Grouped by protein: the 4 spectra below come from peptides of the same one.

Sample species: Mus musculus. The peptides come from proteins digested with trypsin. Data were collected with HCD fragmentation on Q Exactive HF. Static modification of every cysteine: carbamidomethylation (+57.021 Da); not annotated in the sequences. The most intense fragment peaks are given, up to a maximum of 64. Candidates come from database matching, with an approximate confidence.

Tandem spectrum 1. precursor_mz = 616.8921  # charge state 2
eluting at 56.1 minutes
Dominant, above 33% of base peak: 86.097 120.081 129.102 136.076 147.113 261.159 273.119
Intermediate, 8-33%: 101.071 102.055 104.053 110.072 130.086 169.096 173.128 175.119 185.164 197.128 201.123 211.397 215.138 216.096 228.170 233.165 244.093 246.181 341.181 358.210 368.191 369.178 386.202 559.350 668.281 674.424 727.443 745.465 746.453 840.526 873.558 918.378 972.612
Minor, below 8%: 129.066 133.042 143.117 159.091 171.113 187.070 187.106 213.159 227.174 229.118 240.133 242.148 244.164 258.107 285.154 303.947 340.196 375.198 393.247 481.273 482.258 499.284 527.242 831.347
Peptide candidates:
* LFVKAPAIFVK, probability 99%
Peak identities:
  147.113 y(1) +K
  246.181 y(2) +V
  393.247 y(3) +F
  674.424 y(6) +PAI
  745.465 y(7) +A
  873.558 y(8) +K
  972.612 y(9) +V
  261.159 b(2) +LF
  559.350 b(5) +VKA
  727.443 b(7) +PA
  840.526 b(8) +I
  129.102 y(1)-H2O
  130.086 y(1)-NH3
  228.170 y(2)-H2O
  233.165 a(2)
  240.133 int APA
  86.097 imm(L/I)
  120.081 imm(F)

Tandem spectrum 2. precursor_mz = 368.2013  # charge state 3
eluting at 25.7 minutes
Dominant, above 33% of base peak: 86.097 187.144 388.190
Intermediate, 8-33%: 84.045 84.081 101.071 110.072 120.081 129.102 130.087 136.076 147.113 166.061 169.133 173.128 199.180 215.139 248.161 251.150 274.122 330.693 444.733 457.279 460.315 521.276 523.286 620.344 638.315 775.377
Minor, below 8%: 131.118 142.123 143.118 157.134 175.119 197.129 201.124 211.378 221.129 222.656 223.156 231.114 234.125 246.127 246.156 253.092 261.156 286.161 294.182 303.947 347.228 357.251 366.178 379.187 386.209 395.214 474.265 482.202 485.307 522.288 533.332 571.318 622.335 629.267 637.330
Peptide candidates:
* TIIHDTQFK, probability 99%
Peak identities:
  147.113 y(1) +K
  294.182 y(2) +F
  523.286 y(4) +TQ
  638.315 y(5) +D
  775.377 y(6) +H
  388.190 y(6) 2+
  444.733 y(7) 2+ +I
  215.139 b(2) +TI
  129.102 y(1)-H2O
  130.087 y(1)-NH3
  379.187 y(6)-H2O 2+
  197.129 b(2)-H2O
  187.144 a(2)
  223.156 int IH-CO
  251.150 int IH
  253.092 int HD
  366.178 int IHD
  482.202 int HDTQ
  84.045 imm(Q-NH3)
  84.081 imm(K-NH3)
  86.097 imm(L/I)
  101.071 imm(Q)
  110.072 imm(H)
  120.081 imm(F)

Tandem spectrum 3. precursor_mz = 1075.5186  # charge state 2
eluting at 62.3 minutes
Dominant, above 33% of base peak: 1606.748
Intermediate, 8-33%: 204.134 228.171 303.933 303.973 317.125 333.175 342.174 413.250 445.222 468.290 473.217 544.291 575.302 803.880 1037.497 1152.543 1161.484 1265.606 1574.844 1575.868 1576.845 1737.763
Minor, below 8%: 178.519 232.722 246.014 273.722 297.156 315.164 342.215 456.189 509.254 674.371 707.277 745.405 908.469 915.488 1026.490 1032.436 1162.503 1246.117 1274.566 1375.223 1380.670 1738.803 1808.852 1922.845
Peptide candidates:
* VKNAMPEDIDEYAVEIEGK, probability 99%
Peak identities:
  204.134 y(2) +GK
  333.175 y(3) +E
  575.302 y(5) +EI
  674.371 y(6) +V
  745.405 y(7) +A
  908.469 y(8) +Y
  1037.497 y(9) +E
  1152.543 y(10) +D
  1265.606 y(11) +I
  1380.670 y(12) +D
  1606.748 y(14) +PE
  803.880 y(14) 2+
  1737.763 y(15) +M
  1808.852 y(16) +A
  1922.845 y(17) +N
  228.171 b(2) +VK
  342.215 b(3) +N
  413.250 b(4) +A
  544.291 b(5) +M
  315.164 y(3)-H2O
  317.125 int NAM
  445.222 int KNAM

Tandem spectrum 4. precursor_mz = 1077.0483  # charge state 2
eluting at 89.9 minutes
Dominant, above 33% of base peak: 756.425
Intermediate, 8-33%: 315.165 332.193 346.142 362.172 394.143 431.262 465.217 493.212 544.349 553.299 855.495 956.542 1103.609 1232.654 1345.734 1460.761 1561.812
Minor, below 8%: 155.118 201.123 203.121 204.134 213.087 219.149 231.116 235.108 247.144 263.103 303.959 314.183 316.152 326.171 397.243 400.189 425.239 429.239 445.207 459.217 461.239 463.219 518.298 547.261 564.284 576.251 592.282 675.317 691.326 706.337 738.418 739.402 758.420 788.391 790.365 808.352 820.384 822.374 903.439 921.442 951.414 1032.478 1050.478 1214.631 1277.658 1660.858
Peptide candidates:
* VMDFVTDLEFTVPDLVQGK, probability 99%
Peak identities:
  204.134 y(2) +GK
  332.193 y(3) +Q
  431.262 y(4) +V
  544.349 y(5) +L
  756.425 y(7) +PD
  855.495 y(8) +V
  956.542 y(9) +T
  1103.609 y(10) +F
  1232.654 y(11) +E
  1345.734 y(12) +L
  1460.761 y(13) +D
  1561.812 y(14) +T
  231.116 b(2) +VM
  346.142 b(3) +D
  493.212 b(4) +F
  592.282 b(5) +V
  808.352 b(7) +TD
  921.442 b(8) +L
  1050.478 b(9) +E
  314.183 y(3)-H2O
  315.165 y(3)-NH3
  738.418 y(7)-H2O
  739.402 y(7)-NH3
  1214.631 y(11)-H2O
  675.317 b(6)-H2O
  1032.478 b(9)-H2O
  203.121 a(2)
  465.217 a(4)
  564.284 a(5)
  201.123 int VT
  213.087 int PD
  219.149 int FV-CO
  235.108 int DF-CO
  247.144 int FV
  263.103 int DF
  316.152 int VTD
  326.171 int PDL
  362.172 int DFV
  394.143 int MDF
  425.239 int VPDL
  463.219 int DFVT
  553.299 int PDLVQ

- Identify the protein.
  Titin (Ttn, A2ASS6).